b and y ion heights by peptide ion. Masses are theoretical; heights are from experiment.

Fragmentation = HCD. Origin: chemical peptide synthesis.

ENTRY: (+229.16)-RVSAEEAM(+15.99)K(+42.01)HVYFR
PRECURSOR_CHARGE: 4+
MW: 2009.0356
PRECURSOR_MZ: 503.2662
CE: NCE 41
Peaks
x=175.119 | ab=45.0 | assignment=y1
x=193.639 | ab=4.0 | assignment=b1++
x=243.174 | ab=2.0 | assignment=b2++
x=286.690 | ab=2.0 | assignment=b3++
x=322.187 | ab=19.0 | assignment=y2
x=361.193 | ab=26.0 | assignment=y5++
x=386.271 | ab=2.0 | assignment=b1
x=386.729 | ab=30.0 | assignment=b5++
x=446.245 | ab=15.0 | assignment=y6++
x=451.251 | ab=81.0 | assignment=b6++
x=476.249 | ab=4.0 | assignment=b10+++
x=485.251 | ab=98.0 | assignment=y3
x=486.769 | ab=65.0 | assignment=b7++
x=509.271 | ab=2.0 | assignment=b11+++
x=560.287 | ab=13.0 | assignment=b8++
x=584.319 | ab=100.0 | assignment=y4
x=645.340 | ab=6.0 | assignment=b9++
x=721.378 | ab=38.0 | assignment=y5
x=772.451 | ab=5.0 | assignment=b5
x=891.484 | ab=6.0 | assignment=y6
x=901.494 | ab=13.0 | assignment=b6
x=918.469 | ab=1.0 | assignment=b13++
x=972.531 | ab=10.0 | assignment=b7
x=1119.567 | ab=2.0 | assignment=b8

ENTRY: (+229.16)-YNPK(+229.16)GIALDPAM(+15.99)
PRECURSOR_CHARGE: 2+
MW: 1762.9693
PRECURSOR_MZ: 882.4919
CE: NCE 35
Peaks
x=166.053 | ab=6.0 | assignment=y1
x=237.090 | ab=5.0 | assignment=y2
x=334.143 | ab=13.0 | assignment=y3
x=393.234 | ab=7.0 | assignment=b1
x=449.170 | ab=2.0 | assignment=y4
x=507.276 | ab=10.0 | assignment=b2
x=566.350 | ab=12.0 | assignment=b6++
x=601.869 | ab=19.0 | assignment=b7++
x=658.411 | ab=10.0 | assignment=b8++
x=715.924 | ab=100.0 | assignment=b9++
x=764.450 | ab=3.0 | assignment=b10++
x=799.969 | ab=4.0 | assignment=b11++
x=961.587 | ab=2.0 | assignment=b4
x=1018.609 | ab=2.0 | assignment=b5
x=1131.693 | ab=3.0 | assignment=b6
x=1202.730 | ab=4.0 | assignment=b7
x=1315.814 | ab=2.0 | assignment=b8
x=1430.841 | ab=6.0 | assignment=b9

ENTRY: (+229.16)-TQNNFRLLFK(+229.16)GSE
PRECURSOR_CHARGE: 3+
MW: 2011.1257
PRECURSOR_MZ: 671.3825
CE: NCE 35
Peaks
x=148.060 | ab=21.0 | assignment=y1
x=235.092 | ab=7.0 | assignment=y2
x=292.114 | ab=4.0 | assignment=y3
x=331.218 | ab=52.0 | assignment=b1
x=398.724 | ab=5.0 | assignment=y5++
x=455.266 | ab=8.0 | assignment=y6++
x=459.276 | ab=37.0 | assignment=b2
x=495.770 | ab=98.0 | assignment=b6++
x=552.312 | ab=23.0 | assignment=b7++
x=573.319 | ab=43.0 | assignment=b3
x=589.858 | ab=14.0 | assignment=y8++
x=608.854 | ab=18.0 | assignment=b8++
x=649.372 | ab=83.0 | assignment=y4
x=682.388 | ab=12.0 | assignment=b9++
x=687.362 | ab=85.0 | assignment=b4
x=720.414 | ab=13.0 | assignment=y10++
x=777.435 | ab=16.0 | assignment=y11++
x=796.440 | ab=100.0 | assignment=y5
x=834.431 | ab=18.0 | assignment=b5
x=841.465 | ab=31.0 | assignment=y12++
x=909.524 | ab=40.0 | assignment=y6
x=1022.608 | ab=44.0 | assignment=y7

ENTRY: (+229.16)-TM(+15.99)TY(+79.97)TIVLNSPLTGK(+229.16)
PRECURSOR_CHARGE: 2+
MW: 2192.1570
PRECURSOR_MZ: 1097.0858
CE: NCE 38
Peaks
x=331.218 | ab=45.0 | assignment=b1
x=376.276 | ab=42.0 | assignment=y1
x=433.297 | ab=63.0 | assignment=y2
x=478.253 | ab=14.0 | assignment=b2
x=534.345 | ab=61.0 | assignment=y3
x=579.301 | ab=6.0 | assignment=b3
x=647.429 | ab=6.0 | assignment=y4
x=744.482 | ab=100.0 | assignment=y5
x=822.331 | ab=2.0 | assignment=b4
x=831.514 | ab=48.0 | assignment=y6
x=923.378 | ab=9.0 | assignment=b5
x=945.557 | ab=44.0 | assignment=y7
x=1036.462 | ab=16.0 | assignment=b6
x=1058.641 | ab=50.0 | assignment=y8
x=1135.531 | ab=12.0 | assignment=b7
x=1157.709 | ab=27.0 | assignment=y9
x=1248.615 | ab=6.0 | assignment=b8
x=1270.793 | ab=11.0 | assignment=y10
x=1362.658 | ab=5.0 | assignment=b9
x=1371.841 | ab=10.0 | assignment=y11
x=1614.870 | ab=6.0 | assignment=y12

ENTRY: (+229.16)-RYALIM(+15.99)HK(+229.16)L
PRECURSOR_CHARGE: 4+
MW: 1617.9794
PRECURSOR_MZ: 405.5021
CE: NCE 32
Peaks
x=132.102 | ab=1.6 | assignment=y1
x=193.639 | ab=4.8 | assignment=b1++
x=275.171 | ab=1.6 | assignment=b2++
x=310.690 | ab=6.3 | assignment=b3++
x=313.713 | ab=14.3 | assignment=y3++
x=367.232 | ab=46.0 | assignment=b4++
x=377.550 | ab=11.1 | assignment=b7+++
x=423.774 | ab=100.0 | assignment=b5++
x=489.360 | ab=71.4 | assignment=y2
x=496.636 | ab=3.2 | assignment=b8+++
x=497.291 | ab=60.3 | assignment=b6++
x=626.419 | ab=11.1 | assignment=y3
x=733.456 | ab=7.9 | assignment=b4
x=846.540 | ab=7.9 | assignment=b5

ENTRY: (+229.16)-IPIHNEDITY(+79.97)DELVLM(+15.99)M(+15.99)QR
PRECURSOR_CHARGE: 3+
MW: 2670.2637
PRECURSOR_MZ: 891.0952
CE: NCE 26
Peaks
x=175.119 | ab=6.0 | assignment=y1
x=303.178 | ab=6.0 | assignment=y2
x=343.254 | ab=17.0 | assignment=b1
x=345.729 | ab=9.0 | assignment=b4++
x=402.750 | ab=15.0 | assignment=b5++
x=450.213 | ab=12.0 | assignment=y3
x=467.271 | ab=26.0 | assignment=b6++
x=524.785 | ab=88.0 | assignment=b7++
x=553.391 | ab=10.0 | assignment=b3
x=581.327 | ab=52.0 | assignment=b8++
x=597.248 | ab=30.0 | assignment=y4
x=631.851 | ab=21.0 | assignment=b9++
x=690.450 | ab=15.0 | assignment=b4
x=710.332 | ab=51.0 | assignment=y5
x=753.366 | ab=18.0 | assignment=b10++
x=809.401 | ab=35.0 | assignment=y6
x=810.879 | ab=44.0 | assignment=b11++
x=812.362 | ab=3.0 | assignment=y12++
x=875.400 | ab=100.0 | assignment=b12++
x=922.485 | ab=17.0 | assignment=y7
x=931.942 | ab=82.0 | assignment=b13++
x=981.477 | ab=45.0 | assignment=b14++
x=1038.019 | ab=11.0 | assignment=b15++
x=1048.562 | ab=7.0 | assignment=b7
x=1051.527 | ab=11.0 | assignment=y8
x=1111.536 | ab=6.0 | assignment=b16++
x=1161.646 | ab=8.0 | assignment=b8
x=1165.016 | ab=6.0 | assignment=y18++
x=1166.554 | ab=13.0 | assignment=y9
x=1409.584 | ab=10.0 | assignment=y10
x=1510.632 | ab=14.0 | assignment=y11
x=1623.716 | ab=5.0 | assignment=y12

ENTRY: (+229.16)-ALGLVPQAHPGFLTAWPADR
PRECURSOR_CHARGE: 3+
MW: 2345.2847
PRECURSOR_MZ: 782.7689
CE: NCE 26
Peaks
x=175.119 | ab=22.0 | assignment=y1
x=301.207 | ab=5.0 | assignment=b1
x=414.291 | ab=4.0 | assignment=b2
x=458.236 | ab=16.0 | assignment=y4
x=471.313 | ab=3.0 | assignment=b3
x=558.840 | ab=89.0 | assignment=b9++
x=584.397 | ab=17.0 | assignment=b4
x=607.366 | ab=5.0 | assignment=b10++
x=615.817 | ab=29.0 | assignment=y11++
x=635.877 | ab=6.0 | assignment=b11++
x=644.315 | ab=9.0 | assignment=y5
x=683.465 | ab=92.0 | assignment=b5
x=684.346 | ab=14.0 | assignment=y12++
x=709.411 | ab=13.0 | assignment=b12++
x=715.352 | ab=9.0 | assignment=y6
x=719.865 | ab=4.0 | assignment=y13++
x=765.953 | ab=13.0 | assignment=b13++
x=816.400 | ab=14.0 | assignment=y7
x=832.421 | ab=23.0 | assignment=y15++
x=851.996 | ab=9.0 | assignment=b15++
x=881.955 | ab=2.0 | assignment=y16++
x=908.577 | ab=11.0 | assignment=b7
x=929.484 | ab=8.0 | assignment=y8
x=945.035 | ab=16.0 | assignment=b16++
x=967.008 | ab=3.0 | assignment=y18++
x=979.614 | ab=41.0 | assignment=b8
x=1023.550 | ab=2.0 | assignment=y19++
x=1076.552 | ab=5.0 | assignment=y9
x=1086.594 | ab=12.0 | assignment=b19++
x=1116.673 | ab=15.0 | assignment=b9
x=1133.574 | ab=11.0 | assignment=y10
x=1230.627 | ab=100.0 | assignment=y11
x=1367.686 | ab=5.0 | assignment=y12
x=1438.723 | ab=1.0 | assignment=y13
x=1566.781 | ab=1.0 | assignment=y14

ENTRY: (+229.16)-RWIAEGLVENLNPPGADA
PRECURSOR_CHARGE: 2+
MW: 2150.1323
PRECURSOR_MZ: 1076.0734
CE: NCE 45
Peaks
x=205.082 | ab=27.3 | assignment=y2
x=276.119 | ab=8.1 | assignment=y3
x=333.140 | ab=14.1 | assignment=y4
x=386.271 | ab=42.4 | assignment=b1
x=430.193 | ab=100.0 | assignment=y5
x=527.246 | ab=97.0 | assignment=y6
x=572.351 | ab=11.1 | assignment=b2
x=642.369 | ab=26.3 | assignment=b9++
x=685.435 | ab=10.1 | assignment=b3
x=699.391 | ab=21.2 | assignment=b10++
x=885.514 | ab=22.2 | assignment=b5
x=942.536 | ab=33.3 | assignment=b6
x=1055.620 | ab=25.2 | assignment=b7
x=1154.688 | ab=7.1 | assignment=b8
x=1283.731 | ab=12.1 | assignment=b9
x=1397.774 | ab=13.1 | assignment=b10

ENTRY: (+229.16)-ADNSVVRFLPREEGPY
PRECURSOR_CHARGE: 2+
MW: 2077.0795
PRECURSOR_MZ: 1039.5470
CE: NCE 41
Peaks
x=182.081 | ab=2.0 | assignment=y1
x=279.134 | ab=70.0 | assignment=y2
x=301.207 | ab=37.0 | assignment=b1
x=336.155 | ab=19.0 | assignment=y3
x=416.234 | ab=100.0 | assignment=b2
x=530.277 | ab=30.0 | assignment=b3
x=559.811 | ab=5.0 | assignment=b8++
x=616.353 | ab=6.0 | assignment=b9++
x=617.309 | ab=55.0 | assignment=b4
x=664.880 | ab=5.0 | assignment=b10++
x=716.378 | ab=53.0 | assignment=b5
x=731.396 | ab=3.0 | assignment=y12++
x=742.930 | ab=2.0 | assignment=b11++
x=807.452 | ab=4.0 | assignment=b12++
x=815.446 | ab=25.0 | assignment=b6
x=831.934 | ab=23.0 | assignment=y14++
x=847.394 | ab=29.0 | assignment=y7
x=871.973 | ab=6.0 | assignment=b13++
x=949.010 | ab=3.0 | assignment=b15++
x=960.479 | ab=10.0 | assignment=y8
x=971.547 | ab=7.0 | assignment=b7
x=1107.547 | ab=13.0 | assignment=y9
x=1231.700 | ab=4.0 | assignment=b9